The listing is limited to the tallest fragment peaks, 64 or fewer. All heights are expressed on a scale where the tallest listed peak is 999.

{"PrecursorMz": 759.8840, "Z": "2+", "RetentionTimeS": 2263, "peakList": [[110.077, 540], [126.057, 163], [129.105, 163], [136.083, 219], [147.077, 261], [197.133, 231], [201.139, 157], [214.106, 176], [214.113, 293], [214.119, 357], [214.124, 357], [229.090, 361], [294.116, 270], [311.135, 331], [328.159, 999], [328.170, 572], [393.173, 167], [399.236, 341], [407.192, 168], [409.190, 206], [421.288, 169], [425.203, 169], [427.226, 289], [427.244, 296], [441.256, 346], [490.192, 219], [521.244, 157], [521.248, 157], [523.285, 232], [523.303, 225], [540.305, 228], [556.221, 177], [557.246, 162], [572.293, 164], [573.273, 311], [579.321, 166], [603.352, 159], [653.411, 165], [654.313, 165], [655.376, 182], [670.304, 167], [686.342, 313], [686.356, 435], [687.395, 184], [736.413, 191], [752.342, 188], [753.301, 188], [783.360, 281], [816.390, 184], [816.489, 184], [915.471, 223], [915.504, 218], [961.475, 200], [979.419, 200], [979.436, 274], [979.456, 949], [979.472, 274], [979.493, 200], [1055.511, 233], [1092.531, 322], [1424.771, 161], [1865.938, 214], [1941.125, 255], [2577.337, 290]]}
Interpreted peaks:
m/z 147.08: y1 +Q
m/z 294.12: y2 +M(ox)
m/z 407.19: y3 +L
m/z 521.24: y4 +N
m/z 979.46: y8
m/z 1092.53: y9 +L
m/z 214.12: b2 +VN
m/z 328.16: b3 +N
m/z 427.23: b4 +V
m/z 540.31: b5 +L
m/z 311.14: b3-NH3
m/z 523.29: b5-NH3
m/z 399.24: a4
m/z 490.19: int(DNLM(ox))
Assignment: VNNVLPVFDNLM(ox)Q, 99%
PTMs: oxidation on M12
Calculated monoisotopic mass: 1517.7548 Da
Cleavages seen: 8 of 12
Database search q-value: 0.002
Organism: Homo sapiens
Order taken from the database: V1-N2, P6-D9

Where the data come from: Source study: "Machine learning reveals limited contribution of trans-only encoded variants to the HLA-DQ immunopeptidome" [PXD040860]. Species sampled: Homo sapiens. Sample conditions: run type: fraction series; strain: IHW09063; material: HLA-homozygous B lymphoblastoid cells; medium: RPMI with 15% fetal bovine serum and sodium pyruvate; extract: HLA-DQ-bound peptides (SPVL3 antibody affinity eluate); fraction: RP-HPLC fraction 26. The peptides were not produced by a protease digestion step. Instrument used: TripleTOF 5600.